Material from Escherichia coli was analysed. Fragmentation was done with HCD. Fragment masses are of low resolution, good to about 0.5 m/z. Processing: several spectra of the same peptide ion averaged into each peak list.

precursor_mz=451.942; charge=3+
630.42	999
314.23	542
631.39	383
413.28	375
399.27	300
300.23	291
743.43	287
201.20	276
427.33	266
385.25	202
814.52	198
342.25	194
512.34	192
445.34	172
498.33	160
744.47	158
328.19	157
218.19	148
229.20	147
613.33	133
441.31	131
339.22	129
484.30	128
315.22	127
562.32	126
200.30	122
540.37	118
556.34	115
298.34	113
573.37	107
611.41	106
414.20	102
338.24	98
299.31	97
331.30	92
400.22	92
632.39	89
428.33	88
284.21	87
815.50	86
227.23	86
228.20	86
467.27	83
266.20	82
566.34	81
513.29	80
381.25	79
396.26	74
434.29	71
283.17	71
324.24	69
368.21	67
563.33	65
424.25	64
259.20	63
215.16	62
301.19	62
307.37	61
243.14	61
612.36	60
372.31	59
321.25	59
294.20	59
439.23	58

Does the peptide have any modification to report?
No, nothing to report.

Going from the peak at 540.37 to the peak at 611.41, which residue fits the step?
They sit 71.04 apart, and that matches alanine (A) (residue mass 71.04).

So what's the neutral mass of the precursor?
1352.804 Da, obtained as 3 × (m/z − 1.00728).

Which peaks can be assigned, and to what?
218.19 -> y2 +AK, 331.30 -> y3 +I, 445.34 -> y4 +N, 573.37 -> y5 +Q, 630.42 -> y6 +G, 743.43 -> y7 +L, 372.31 -> y7²⁺, 814.52 -> y8 +A, 314.23 -> b3 +VVD, 427.33 -> b4 +I, 540.37 -> b5 +L, 611.41 -> b6 +A, 201.20 -> y2-NH3, 556.34 -> y5-NH3, 631.39 -> y6+i, 744.47 -> y7+i, 815.50 -> y8+i

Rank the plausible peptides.
* VVDILALGQNIAK (high, 99%)

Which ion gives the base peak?
That peak, m/z 630.42, is y6: the last 6 residues (GQNIAK), charge 1+.

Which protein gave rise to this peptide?
UvrABC system protein B (uvrB, P0A8F8), residues 593 to 605.